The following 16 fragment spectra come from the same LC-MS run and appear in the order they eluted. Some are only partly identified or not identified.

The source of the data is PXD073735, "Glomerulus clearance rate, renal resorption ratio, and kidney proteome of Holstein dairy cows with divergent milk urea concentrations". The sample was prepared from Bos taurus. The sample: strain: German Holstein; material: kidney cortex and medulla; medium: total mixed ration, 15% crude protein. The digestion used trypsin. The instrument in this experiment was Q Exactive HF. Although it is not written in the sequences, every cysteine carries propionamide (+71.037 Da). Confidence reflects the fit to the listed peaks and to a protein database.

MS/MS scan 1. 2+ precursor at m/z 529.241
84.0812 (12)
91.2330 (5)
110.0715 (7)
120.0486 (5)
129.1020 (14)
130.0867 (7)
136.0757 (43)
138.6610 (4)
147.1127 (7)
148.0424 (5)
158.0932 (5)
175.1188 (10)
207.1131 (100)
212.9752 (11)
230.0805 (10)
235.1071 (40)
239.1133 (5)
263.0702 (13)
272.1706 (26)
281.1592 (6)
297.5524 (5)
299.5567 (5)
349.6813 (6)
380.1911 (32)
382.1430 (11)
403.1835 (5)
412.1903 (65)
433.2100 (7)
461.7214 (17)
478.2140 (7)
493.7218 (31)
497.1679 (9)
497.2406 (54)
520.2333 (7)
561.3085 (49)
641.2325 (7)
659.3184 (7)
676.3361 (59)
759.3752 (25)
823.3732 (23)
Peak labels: imm(K-NH3) at 84.0812 | y1-H2O at 129.1020 | y1-NH3 at 130.0867 | imm(Y) at 136.0757 | y1 at 147.1127 | a2 at 207.1131 | b2 at 235.1071 | int M(+15.99)D at 263.0702 | y5^2 at 281.1592 | y7-CH4SO^2 at 380.1911 | b3 at 382.1430 | y7-H2O^2 at 403.1835 | y7^2 at 412.1903 | y8-CH4SO^2 at 461.7214 | y8^2 at 493.7218 | b4 at 497.1679 | precursor-CH4SO^2 at 497.2406 | precursor-H2O^2 at 520.2333 | y5 at 561.3085 | y6 at 676.3361 | y7-CH4SO at 759.3752 | y7 at 823.3732
Leading candidate: AYM(+15.99)DGSNRK, 0.99
Bond coverage: 5 of 8

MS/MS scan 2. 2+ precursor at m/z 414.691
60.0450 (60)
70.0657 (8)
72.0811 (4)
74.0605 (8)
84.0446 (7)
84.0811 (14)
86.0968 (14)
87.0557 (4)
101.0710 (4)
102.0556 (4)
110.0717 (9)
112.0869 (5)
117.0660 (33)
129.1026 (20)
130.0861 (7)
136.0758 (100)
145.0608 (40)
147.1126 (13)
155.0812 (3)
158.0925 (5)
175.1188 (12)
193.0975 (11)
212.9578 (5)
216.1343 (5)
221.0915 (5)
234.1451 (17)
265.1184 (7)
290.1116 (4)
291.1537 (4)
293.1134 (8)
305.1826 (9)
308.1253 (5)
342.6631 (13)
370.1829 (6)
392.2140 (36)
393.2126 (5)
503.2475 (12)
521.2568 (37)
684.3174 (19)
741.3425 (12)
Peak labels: a1 at 60.0450 | imm(E-H2O) at 84.0446 | imm(K-NH3) at 84.0811 | imm(E) at 102.0556 | a2 at 117.0660 | y1-H2O at 129.1026 | y1-NH3 at 130.0861 | imm(Y) at 136.0758 | b2 at 145.0608 | y1 at 147.1126 | int GY-CO at 193.0975 | y2-H2O at 216.1343 | int GY at 221.0915 | y2 at 234.1451 | int YE-CO at 265.1184 | b3-H2O at 290.1116 | int YE at 293.1134 | y3 at 305.1826 | b3 at 308.1253 | y6^2 at 342.6631 | y4 at 392.2140 | y5-H2O at 503.2475 | y5 at 521.2568 | y6 at 684.3174 | y7 at 741.3425
Leading candidate: SGYESASK, 0.99
Bond coverage: 7 of 7

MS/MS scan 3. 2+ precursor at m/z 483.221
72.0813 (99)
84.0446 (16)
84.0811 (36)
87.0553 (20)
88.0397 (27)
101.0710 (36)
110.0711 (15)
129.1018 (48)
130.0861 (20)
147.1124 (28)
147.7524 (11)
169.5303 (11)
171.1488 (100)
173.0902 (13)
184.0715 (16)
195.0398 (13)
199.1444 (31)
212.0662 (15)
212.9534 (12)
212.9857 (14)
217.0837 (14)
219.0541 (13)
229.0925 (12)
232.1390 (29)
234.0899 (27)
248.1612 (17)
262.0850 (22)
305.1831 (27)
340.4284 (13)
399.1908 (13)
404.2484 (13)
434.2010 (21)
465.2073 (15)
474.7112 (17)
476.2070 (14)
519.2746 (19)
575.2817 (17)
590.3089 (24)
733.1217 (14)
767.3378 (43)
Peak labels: imm(V) at 72.0813 | imm(K-NH3) at 84.0811 | a1 at 87.0553 | imm(D) at 88.0397 | y1-H2O at 129.1018 | y1-NH3 at 130.0861 | y1 at 147.1124 | b2-NH3 at 212.0662 | b2 at 229.0925 | y3 at 305.1831 | y4 at 404.2484 | precursor-NH3^2 at 474.7112 | y5 at 519.2746 | y6 at 590.3089
Leading candidate: NNM(+15.99)ADVSAK, 0.99
Bond coverage: 6 of 8

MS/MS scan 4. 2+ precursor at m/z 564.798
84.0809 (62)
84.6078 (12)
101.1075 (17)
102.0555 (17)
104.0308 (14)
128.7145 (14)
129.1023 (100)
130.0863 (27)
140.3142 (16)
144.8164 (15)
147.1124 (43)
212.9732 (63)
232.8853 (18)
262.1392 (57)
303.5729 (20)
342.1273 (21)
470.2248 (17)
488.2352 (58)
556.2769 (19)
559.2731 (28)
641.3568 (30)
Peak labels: imm(K-NH3) at 84.0809 | a1 at 101.1075 | imm(E) at 102.0555 | y1-H2O at 129.1023 | y1-NH3 at 130.0863 | y1 at 147.1124 | y2 at 262.1392 | int PED at 342.1273 | y4-H2O at 470.2248 | y4 at 488.2352 | precursor-NH3^2 at 556.2769 | y5 at 559.2731 | b6 at 641.3568
Leading candidate: KAQEIAPEDK, 0.90
Bond coverage: 4 of 9

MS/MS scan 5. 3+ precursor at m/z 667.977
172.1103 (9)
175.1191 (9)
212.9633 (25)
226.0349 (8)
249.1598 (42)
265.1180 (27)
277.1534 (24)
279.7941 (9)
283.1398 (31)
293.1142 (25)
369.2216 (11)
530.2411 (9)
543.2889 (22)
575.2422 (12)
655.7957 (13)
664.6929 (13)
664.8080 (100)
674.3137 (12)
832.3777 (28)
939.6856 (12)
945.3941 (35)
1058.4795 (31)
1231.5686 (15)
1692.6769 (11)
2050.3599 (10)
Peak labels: y1 at 175.1191 | a2 at 265.1180 | int PGQ at 283.1398 | b2 at 293.1142 | y3 at 369.2216 | y5 at 543.2889 | y13-H2O^2 at 655.7957 | y13^2 at 664.8080 | b6 at 674.3137 | y8 at 832.3777 | y12 at 1231.5686
Leading candidate: EYVPGQPPSSQSSDSSPPR, 0.90
Bond coverage: 7 of 18

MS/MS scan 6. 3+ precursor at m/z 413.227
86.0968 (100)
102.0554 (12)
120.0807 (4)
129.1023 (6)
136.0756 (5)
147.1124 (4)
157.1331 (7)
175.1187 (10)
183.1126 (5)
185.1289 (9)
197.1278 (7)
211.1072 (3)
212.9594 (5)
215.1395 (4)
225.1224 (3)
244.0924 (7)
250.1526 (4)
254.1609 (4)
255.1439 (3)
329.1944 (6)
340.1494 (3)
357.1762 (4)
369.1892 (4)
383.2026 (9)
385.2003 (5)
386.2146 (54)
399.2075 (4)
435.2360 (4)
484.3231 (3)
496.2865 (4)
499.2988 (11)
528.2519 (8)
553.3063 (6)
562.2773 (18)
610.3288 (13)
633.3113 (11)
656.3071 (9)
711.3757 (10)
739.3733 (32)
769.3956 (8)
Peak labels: imm(L/I) at 86.0968 | imm(E) at 102.0554 | y1 at 175.1187 | int GGE at 244.0924 | y5^2 at 250.1526 | b2 at 254.1609 | y2-NH3 at 255.1439 | y3 at 329.1944 | y4-NH3 at 369.1892 | b3 at 383.2026 | y4 at 386.2146 | b4 at 496.2865 | y5 at 499.2988 | b5 at 553.3063 | b6 at 610.3288 | a7 at 711.3757 | b7 at 739.3733
Leading candidate: RPEIGGELGGPR, 0.99
Bond coverage: 9 of 11
Probable co-eluting peptide: LNELLQEHSR [z=3] - b3 at 357.1762 | y3 at 399.2075 | y4 at 528.2519 | y5 at 656.3071 | y6 at 769.3956

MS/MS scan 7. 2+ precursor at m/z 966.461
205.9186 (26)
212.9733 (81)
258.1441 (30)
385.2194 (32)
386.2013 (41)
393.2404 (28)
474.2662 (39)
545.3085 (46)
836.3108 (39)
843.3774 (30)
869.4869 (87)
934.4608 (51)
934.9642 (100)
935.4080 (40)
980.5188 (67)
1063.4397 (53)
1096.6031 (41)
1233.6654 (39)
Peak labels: y2-NH3 at 258.1441 | y3-H2O at 385.2194 | y3-NH3 at 386.2013 | y4 at 474.2662 | y5 at 545.3085 | b7 at 836.3108 | y8 at 869.4869 | precursor-CH4SO^2 at 934.4608 | precursor-CH4SO^2 M+1 at 934.9642 | y9-NH3 at 980.5188 | b9 at 1063.4397 | y10 at 1096.6031 | y11 at 1233.6654
Leading candidate: FDAM(+15.99)SMHVQPQVAAQQK, 0.70; FDAMSM(+15.99)HVQPQVAAQQK, 0.20
The doubt is over which residue is modified.

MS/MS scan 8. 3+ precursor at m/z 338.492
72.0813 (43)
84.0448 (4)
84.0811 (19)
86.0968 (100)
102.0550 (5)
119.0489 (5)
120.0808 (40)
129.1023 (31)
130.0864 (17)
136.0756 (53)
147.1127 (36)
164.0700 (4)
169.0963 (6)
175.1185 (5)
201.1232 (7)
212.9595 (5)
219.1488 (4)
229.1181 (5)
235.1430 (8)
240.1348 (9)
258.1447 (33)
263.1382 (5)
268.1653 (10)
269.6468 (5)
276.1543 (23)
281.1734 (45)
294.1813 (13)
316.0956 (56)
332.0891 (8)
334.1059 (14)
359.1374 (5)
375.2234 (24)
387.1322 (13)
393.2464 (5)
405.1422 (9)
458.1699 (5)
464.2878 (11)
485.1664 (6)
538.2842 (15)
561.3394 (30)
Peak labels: imm(E-H2O) at 84.0448 | imm(K-NH3) at 84.0811 | imm(L/I) at 86.0968 | imm(E) at 102.0550 | y1-H2O at 129.1023 | y1-NH3 at 130.0864 | imm(Y) at 136.0756 | y1 at 147.1127 | int DL-CO at 201.1232 | int DL at 229.1181 | y4^2 at 269.6468 | b3-H2O at 316.0956 | b3 at 334.1059 | y3 at 375.2234 | b4-H2O at 387.1322 | b4 at 405.1422 | b5-H2O at 458.1699 | y4 at 538.2842
Leading candidate: M(+15.99)EGAAYDLK, 0.99
Bond coverage: 5 of 8

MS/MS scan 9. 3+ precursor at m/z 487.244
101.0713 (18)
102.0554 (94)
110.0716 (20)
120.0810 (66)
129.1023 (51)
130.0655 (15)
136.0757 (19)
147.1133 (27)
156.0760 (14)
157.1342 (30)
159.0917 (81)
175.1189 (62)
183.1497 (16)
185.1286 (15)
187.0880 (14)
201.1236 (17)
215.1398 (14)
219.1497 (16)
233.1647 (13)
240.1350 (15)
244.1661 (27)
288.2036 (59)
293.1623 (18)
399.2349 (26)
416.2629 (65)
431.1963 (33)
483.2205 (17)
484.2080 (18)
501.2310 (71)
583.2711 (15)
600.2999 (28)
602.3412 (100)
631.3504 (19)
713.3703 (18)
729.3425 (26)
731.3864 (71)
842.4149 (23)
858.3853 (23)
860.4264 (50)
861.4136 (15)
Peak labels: imm(Q) at 101.0713 | imm(E) at 102.0554 | imm(W) at 159.0917 | y1 at 175.1189 | b2-H2O at 240.1350 | y2 at 288.2036 | y4-NH3^2 at 293.1623 | y3-NH3 at 399.2349 | y3 at 416.2629 | b4-H2O at 483.2205 | b4-NH3 at 484.2080 | b4 at 501.2310 | b5-NH3 at 583.2711 | b5 at 600.2999 | y4 at 602.3412 | y5-H2O at 713.3703 | b6 at 729.3425 | y5 at 731.3864 | y6-H2O at 842.4149 | b7 at 858.3853 | y6 at 860.4264
Leading candidate: KENEVEEWQLR, 0.99
Bond coverage: 7 of 10

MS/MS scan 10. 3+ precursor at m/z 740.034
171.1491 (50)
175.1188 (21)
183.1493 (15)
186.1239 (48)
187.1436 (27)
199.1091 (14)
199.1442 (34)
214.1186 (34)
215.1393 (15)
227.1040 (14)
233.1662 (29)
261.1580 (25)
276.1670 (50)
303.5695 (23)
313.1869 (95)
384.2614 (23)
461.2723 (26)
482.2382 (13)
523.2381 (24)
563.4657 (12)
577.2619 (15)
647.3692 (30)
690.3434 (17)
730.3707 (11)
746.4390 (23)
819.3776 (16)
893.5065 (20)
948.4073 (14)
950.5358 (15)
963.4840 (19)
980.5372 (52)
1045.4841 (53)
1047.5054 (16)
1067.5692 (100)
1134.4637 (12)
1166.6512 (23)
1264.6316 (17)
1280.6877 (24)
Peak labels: y1 at 175.1188 | y2 at 276.1670 | b8^2 at 482.2382 | y9^2 at 523.2381 | y5 at 577.2619 | y6 at 690.3434 | b6-H2O at 730.3707 | y7 at 819.3776 | b8 at 963.4840 | y9 at 1045.4841
Leading candidate: KLDDYLNTPLPEEIDADTR, 0.90
Bond coverage: 7 of 18
Probable co-eluting peptide: VVNVSSFVSVNSLK [z=2] - b2 at 199.1442 | b3 at 313.1869 | y4 at 461.2723 | y6 at 647.3692 | y7 at 746.4390 | y8 at 893.5065 | y9 at 980.5372 | y10 at 1067.5692 | y12 at 1280.6877

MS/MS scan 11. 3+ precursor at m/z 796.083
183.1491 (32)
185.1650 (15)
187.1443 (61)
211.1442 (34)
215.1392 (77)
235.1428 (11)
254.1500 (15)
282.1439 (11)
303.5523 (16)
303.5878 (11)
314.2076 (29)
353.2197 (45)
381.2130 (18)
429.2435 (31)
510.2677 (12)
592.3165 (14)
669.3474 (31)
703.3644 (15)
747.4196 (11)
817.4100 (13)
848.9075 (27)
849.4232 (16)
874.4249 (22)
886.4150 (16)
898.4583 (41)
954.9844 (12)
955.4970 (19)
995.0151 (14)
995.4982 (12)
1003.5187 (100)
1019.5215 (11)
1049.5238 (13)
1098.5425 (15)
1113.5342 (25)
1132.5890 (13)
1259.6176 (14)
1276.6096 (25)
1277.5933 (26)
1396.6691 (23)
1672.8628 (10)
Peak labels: a3 at 254.1500 | b3 at 282.1439 | a4 at 353.2197 | b4 at 381.2130 | y6 at 703.3644 | y7 at 817.4100 | y16^2 at 848.9075 | y8 at 874.4249 | y17^2 at 898.4583 | y18^2 at 954.9844 | y19-NH3^2 at 995.0151 | y19^2 at 1003.5187 | y10-NH3 at 1098.5425 | y12 at 1259.6176 | y13 at 1396.6691
Leading candidate: (-17.03)-QGLVPLVNSVHGSQLGNAEDLQK, 0.90
Bond coverage: 10 of 22

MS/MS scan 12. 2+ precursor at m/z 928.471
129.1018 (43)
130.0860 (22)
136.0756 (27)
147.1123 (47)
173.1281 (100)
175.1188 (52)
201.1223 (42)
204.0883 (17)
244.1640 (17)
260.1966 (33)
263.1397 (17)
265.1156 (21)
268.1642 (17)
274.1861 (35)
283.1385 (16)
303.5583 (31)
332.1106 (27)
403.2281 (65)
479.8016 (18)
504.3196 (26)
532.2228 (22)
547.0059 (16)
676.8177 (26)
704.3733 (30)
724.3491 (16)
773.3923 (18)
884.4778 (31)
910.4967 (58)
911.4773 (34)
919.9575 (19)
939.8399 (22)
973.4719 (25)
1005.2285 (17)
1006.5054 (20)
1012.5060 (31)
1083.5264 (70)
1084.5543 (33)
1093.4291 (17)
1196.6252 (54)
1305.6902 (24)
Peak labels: y1-H2O at 129.1018 | y1-NH3 at 130.0860 | imm(Y) at 136.0756 | y1 at 147.1123 | a2 at 173.1281 | b2 at 201.1223 | y2 at 260.1966 | int YT at 265.1156 | int DDT at 332.1106 | y4 at 504.3196 | b5 at 532.2228 | b12^2 at 676.8177 | y12-H2O^2 at 704.3733 | b13-H2O^2 at 724.3491 | b7 at 773.3923 | precursor-NH3^2 at 919.9575 | b9 at 973.4719 | y8 at 1012.5060 | y9 at 1083.5264 | y10 at 1196.6252
Leading candidate: TVDDTKLAEYTDLMLK, 0.99
Bond coverage: 9 of 15

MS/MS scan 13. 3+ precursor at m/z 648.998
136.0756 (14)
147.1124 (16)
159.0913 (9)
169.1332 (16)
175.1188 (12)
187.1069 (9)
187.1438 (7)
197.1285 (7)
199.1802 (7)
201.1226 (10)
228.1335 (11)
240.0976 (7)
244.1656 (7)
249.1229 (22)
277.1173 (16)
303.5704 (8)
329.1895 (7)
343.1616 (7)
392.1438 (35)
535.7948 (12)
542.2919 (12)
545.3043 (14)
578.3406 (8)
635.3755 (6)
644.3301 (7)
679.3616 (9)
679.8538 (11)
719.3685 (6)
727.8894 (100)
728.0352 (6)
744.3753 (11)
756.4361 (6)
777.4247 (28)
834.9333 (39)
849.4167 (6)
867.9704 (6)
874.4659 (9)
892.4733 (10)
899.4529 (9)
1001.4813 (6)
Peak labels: int VP-CO at 169.1332 | y1 at 175.1188 | int VP at 197.1285 | int SL at 201.1226 | a2 at 249.1229 | b2 at 277.1173 | b3 at 392.1438 | y4 at 545.3043 | y11^2 at 679.3616 | y12-NH3^2 at 719.3685 | y12^2 at 727.8894 | y13^2 at 777.4247 | y14^2 at 834.9333 | y15^2 at 899.4529
Leading candidate: FEDVPSLRPFPDLQER, 0.90
Bond coverage: 7 of 15

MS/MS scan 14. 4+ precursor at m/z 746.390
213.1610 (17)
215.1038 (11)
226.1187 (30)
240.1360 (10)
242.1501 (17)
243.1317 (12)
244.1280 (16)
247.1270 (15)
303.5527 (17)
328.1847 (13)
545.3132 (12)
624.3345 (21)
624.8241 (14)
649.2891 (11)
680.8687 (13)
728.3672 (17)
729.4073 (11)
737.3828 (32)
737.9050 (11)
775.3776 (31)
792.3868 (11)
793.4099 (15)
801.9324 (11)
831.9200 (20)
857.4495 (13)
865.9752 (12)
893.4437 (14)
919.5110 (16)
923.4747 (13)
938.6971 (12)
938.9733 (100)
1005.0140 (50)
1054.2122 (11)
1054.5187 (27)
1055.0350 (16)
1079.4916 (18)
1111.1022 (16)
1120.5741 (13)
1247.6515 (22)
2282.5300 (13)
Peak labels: b3-H2O at 226.1187 | b3 at 244.1280 | y12^2 at 624.3345 | y13^2 at 680.8687 | y15-NH3^2 at 793.4099 | y15^2 at 801.9324 | b10-H2O at 857.4495 | y16^2 at 865.9752 | y17^2 at 923.4747 | y18^2 at 1005.0140 | y20^2 at 1111.1022 | y12 at 1247.6515
Leading candidate: GSVAGGAVYLVYDQELLGSSDKSQAVLQK, 0.90
Bond coverage: 8 of 28

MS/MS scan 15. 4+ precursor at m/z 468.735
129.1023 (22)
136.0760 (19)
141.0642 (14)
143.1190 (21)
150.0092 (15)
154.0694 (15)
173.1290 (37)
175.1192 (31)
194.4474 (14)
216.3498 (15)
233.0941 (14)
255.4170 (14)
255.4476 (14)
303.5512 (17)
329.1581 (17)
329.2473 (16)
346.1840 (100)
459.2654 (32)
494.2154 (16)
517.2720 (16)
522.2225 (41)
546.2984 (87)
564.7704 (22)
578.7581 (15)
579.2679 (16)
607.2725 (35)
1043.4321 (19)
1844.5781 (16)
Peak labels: y1 at 175.1192 | b2 at 233.0941 | y3-NH3 at 329.1581 | y3 at 346.1840 | y4 at 459.2654 | b10^2 at 522.2225 | y5 at 546.2984 | b11^2 at 578.7581 | b12^2 at 607.2725 | b10 at 1043.4321
Leading candidate: MTGHTHSSFGLGLSINGR, 0.90
Bond coverage: 8 of 17

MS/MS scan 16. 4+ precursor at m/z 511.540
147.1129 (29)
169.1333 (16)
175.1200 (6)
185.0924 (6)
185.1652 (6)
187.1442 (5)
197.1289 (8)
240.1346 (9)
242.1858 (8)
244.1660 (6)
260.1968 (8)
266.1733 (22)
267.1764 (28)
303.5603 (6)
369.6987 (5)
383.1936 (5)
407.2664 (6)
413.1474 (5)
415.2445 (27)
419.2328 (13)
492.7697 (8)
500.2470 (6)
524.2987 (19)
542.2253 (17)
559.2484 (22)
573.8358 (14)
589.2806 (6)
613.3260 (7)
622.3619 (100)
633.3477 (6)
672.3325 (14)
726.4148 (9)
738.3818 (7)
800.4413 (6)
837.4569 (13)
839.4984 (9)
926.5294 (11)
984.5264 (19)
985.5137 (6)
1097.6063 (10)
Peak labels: y1 at 147.1129 | int PV-CO at 169.1333 | int PV at 197.1289 | b2-H2O at 240.1346 | y2-H2O at 242.1858 | y2 at 260.1968 | int PVAD at 383.1936 | y3 at 407.2664 | y11^3 at 415.2445 | y9^2 at 524.2987 | b4-NH3 at 542.2253 | b4 at 559.2484 | y10^2 at 573.8358 | y11^2 at 622.3619 | b5 at 672.3325 | b6 at 800.4413
Leading candidate: KEWDLKPVADRAQVFLK, 0.99
Bond coverage: 8 of 16